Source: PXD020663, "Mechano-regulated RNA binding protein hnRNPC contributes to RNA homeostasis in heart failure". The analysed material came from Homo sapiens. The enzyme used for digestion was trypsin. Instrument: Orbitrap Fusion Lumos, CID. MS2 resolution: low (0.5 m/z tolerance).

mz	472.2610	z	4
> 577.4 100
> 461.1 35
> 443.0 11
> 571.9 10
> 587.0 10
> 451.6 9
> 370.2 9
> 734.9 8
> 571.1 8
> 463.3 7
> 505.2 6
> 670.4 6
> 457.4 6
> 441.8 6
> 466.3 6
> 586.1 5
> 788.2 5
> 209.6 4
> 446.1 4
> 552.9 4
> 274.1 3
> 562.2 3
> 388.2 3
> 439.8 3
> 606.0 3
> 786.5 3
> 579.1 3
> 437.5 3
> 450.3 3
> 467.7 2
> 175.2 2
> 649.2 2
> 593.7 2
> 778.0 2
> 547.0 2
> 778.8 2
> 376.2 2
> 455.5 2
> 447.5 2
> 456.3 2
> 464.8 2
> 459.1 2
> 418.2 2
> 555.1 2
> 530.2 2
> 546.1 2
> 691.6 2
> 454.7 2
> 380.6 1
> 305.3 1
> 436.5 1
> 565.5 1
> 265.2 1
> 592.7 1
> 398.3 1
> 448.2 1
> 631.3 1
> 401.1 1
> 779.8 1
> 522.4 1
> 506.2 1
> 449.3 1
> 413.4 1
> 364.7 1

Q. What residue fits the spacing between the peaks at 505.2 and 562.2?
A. The interval measures 57.0 and matches glycine (G), residue mass 57.0.

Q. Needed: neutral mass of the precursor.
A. The neutral mass is 1885.015 Da, from (m/z − 1.00728) × 4.

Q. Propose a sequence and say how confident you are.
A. (tmtpro)-AEGSEK(tmtpro)EESRR (confidence 99%)

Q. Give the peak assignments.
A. 175.2 (y_1) | 370.2 (y_6 3+) | 461.1 (y_9 3+) | 376.2 (b_1) | 505.2 (b_2) | 562.2 (b_3) | 649.2 (b_4) | 606.0 (b_6 2+) | 670.4 (b_7 2+) | 734.9 (b_8 2+) | 506.2 (b_2 isotope)

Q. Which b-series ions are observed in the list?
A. b1, b2, b3, b4, b6, b7 and b8.